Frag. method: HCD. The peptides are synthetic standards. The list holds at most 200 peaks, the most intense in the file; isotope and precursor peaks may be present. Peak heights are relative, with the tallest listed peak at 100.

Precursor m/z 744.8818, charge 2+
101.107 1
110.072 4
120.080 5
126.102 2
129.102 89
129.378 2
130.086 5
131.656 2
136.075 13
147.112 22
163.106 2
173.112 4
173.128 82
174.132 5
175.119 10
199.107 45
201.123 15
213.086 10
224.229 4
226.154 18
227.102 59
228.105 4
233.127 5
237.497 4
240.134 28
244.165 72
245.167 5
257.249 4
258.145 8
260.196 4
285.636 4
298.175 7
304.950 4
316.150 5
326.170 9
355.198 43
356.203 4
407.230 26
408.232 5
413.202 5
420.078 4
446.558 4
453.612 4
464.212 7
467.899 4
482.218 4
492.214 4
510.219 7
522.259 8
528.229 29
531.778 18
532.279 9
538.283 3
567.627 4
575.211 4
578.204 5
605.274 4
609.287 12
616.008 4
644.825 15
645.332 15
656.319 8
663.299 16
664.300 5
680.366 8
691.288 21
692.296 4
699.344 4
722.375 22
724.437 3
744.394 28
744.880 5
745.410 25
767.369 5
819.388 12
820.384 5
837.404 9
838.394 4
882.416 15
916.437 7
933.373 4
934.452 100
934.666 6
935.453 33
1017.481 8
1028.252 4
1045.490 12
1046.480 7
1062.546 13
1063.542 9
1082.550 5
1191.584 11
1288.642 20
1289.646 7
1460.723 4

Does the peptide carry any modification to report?
No, none to report.

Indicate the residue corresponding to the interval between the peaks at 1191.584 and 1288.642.
The residue mass of proline (P) is 97.053, which matches the gap of 97.058.

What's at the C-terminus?
Lysine, i.e. K.

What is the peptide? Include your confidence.
SLPEKPDISDYPK, near certain

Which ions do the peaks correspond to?
101.107 (K immonium) | 129.102 (y(1)-H2O) | 130.086 (y(1)-NH3) | 136.075 (Y immonium) | 147.112 (y(1)) | 173.128 (a(2)) | 174.132 (a(2) M+1) | 199.107 (int(PE-CO)) | 201.123 (b(2)) | 213.086 (int(PD)) | 226.154 (y(2)-H2O) | 227.102 (int(PE)) | 228.105 (int(PE) M+1) | 240.134 (int(EK-H2O)) | 244.165 (y(2)) | 245.167 (y(2) M+1) | 258.145 (int(EK)) | 298.175 (b(3)) | 316.150 (int(DIS)) | 326.170 (int(PDI)) | 355.198 (int(PEK)) | 356.203 (int(PEK) M+1) | 407.230 (y(3)) | 408.232 (y(3) M+1) | 413.202 (int(PDIS)) | 522.259 (y(4)) | 528.229 (int(PDISD)) | 531.778 (y(9)²⁺) | 532.279 (y(9)²⁺ M+1) | 538.283 (b(5)-NH3) | 609.287 (y(5)) | 644.825 (y(11)²⁺) | 645.332 (y(11)²⁺ M+1) | 680.366 (int(PEKPDI)) | 722.375 (y(6)) | 744.880 (parent²⁺) | 819.388 (y(7)-H2O) | 820.384 (y(7)-H2O M+1) | 837.404 (y(7)) | 916.437 (y(8)-H2O) | 934.452 (y(8)) | 935.453 (y(8) M+1) | 1062.546 (y(9)) | 1063.542 (y(9) M+1) | 1082.550 (b(10)) | 1191.584 (y(10)) | 1288.642 (y(11)) | 1289.646 (y(11) M+1)

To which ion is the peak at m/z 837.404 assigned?
m/z 837.404 corresponds to y(7), i.e. the last 7 residues (DISDYPK), charge 1+.